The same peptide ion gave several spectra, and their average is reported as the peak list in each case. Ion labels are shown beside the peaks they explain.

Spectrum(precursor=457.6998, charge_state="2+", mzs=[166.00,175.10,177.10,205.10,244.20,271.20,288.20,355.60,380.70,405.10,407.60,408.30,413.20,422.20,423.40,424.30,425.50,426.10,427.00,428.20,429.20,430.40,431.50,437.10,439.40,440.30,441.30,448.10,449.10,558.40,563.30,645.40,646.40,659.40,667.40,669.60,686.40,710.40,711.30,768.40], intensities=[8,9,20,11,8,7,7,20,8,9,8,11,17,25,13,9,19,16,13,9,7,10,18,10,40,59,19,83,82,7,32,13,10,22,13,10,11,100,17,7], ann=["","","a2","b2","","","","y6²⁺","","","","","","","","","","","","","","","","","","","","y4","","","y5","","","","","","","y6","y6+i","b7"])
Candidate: GFM[Oxidation]DDVSK
Est. probability: 0.99
Next best: none
Intensity explained: 36%
Cleavages seen: 4 of 7
Protein: Uncharacterized RNA-binding protein C4F6.14 (SPBC4F6.14, O74400)
Species: Schizosaccharomyces pombe
Order taken from the database: G1-F2, D5-S7

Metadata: Sample species: Schizosaccharomyces pombe. The fragments were produced by CID. Expect fragment mass errors of up to 0.5 m/z.